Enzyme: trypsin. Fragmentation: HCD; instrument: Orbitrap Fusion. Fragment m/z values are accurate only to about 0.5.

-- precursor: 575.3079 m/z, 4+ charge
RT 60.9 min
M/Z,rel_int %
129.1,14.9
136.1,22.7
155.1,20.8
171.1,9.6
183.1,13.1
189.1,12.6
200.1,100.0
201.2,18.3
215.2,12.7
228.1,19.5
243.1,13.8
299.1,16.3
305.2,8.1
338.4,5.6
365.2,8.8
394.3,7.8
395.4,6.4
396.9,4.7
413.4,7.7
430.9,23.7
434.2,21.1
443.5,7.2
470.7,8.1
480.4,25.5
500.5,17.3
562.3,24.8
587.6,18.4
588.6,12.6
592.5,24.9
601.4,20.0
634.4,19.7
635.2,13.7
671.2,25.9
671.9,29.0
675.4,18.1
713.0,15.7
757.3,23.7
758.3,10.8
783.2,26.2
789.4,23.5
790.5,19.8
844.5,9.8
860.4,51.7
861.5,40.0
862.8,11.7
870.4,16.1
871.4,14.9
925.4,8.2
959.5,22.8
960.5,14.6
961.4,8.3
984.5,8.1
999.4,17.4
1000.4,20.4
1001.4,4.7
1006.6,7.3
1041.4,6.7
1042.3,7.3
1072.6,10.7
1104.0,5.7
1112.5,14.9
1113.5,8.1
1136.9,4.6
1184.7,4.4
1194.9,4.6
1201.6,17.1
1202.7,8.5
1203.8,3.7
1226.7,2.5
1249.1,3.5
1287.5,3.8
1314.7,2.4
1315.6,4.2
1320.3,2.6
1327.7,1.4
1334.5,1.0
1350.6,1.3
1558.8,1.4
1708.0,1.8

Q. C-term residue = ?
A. K = lysine.

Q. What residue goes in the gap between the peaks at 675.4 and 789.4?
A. The two peaks differ by 114.0; this matches asparagine (N), residue mass 114.0.

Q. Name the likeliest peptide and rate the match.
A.
1) NLAVGHDNYIELVANLKEGTK | 0.99

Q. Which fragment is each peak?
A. a2 at 200.1; y8 at 860.4; y9++ at 480.4; y11-H2O++ at 592.5; y5 at 562.3; y8++ at 430.9; y7 at 789.4; y9 at 959.5; imm Y at 136.1; y4 at 434.2; y18++ at 1000.4; y11++ at 601.4; y17+++ at 634.4; b2 at 228.1; y6 at 675.4; y11 at 1201.6; b3 at 299.1; y1-H2O at 129.1; y9 isotope at 960.5; y10 at 1072.6; y11 isotope at 1202.7; y3 at 305.2; b9 at 984.5; y6++ at 338.4; y11-NH3 at 1184.7; b11 at 1226.7; y12 at 1314.7

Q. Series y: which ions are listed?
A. y3, y4, y5, y6, y7, y8, y9, y10, y11, y12, y17 and y18.